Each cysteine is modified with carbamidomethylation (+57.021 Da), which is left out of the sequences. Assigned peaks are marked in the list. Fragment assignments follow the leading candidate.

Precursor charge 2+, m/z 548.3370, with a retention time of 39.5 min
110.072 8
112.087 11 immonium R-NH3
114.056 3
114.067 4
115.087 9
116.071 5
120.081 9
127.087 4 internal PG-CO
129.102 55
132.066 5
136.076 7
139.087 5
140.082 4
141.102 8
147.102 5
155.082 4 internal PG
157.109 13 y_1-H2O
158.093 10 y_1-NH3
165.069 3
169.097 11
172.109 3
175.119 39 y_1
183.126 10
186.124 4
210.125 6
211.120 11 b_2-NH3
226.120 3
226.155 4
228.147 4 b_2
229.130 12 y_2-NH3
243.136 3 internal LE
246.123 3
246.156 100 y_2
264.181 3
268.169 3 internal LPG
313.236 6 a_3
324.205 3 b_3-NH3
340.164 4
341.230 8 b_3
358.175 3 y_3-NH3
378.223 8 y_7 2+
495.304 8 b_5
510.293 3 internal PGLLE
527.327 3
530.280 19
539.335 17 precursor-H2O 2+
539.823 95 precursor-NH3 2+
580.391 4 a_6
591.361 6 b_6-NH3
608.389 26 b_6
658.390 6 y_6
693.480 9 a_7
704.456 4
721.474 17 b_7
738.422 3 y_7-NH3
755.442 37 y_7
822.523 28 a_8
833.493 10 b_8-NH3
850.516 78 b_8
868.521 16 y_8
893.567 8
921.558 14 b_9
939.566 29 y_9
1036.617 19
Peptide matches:
1) RALPGLLEAR	high, 99%
Formula: C48H86N16O13; Precursor error: +3.1 ppm; Intensity explained: 73%; Bonds covered: 9 of 9; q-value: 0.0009; Protein match: Embigin (EMB, Q6PCB8); Species: Homo sapiens; Measured neutral mass: 1094.659 Da; Residues whose order the peaks leave open: none

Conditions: Taxon: Homo sapiens. Sample conditions: strain: BT245; material: cells; genotype: H3K27M mutant (parental); health: diffuse midline glioma, H3K27-altered; treatment: untreated; medium: tumour stem medium; extract: HLA class I immunoprecipitation (W6/32). No protease was added before measurement. Tandem mass spectra were obtained on Orbitrap Exploris 480 by means of HCD fragmentation.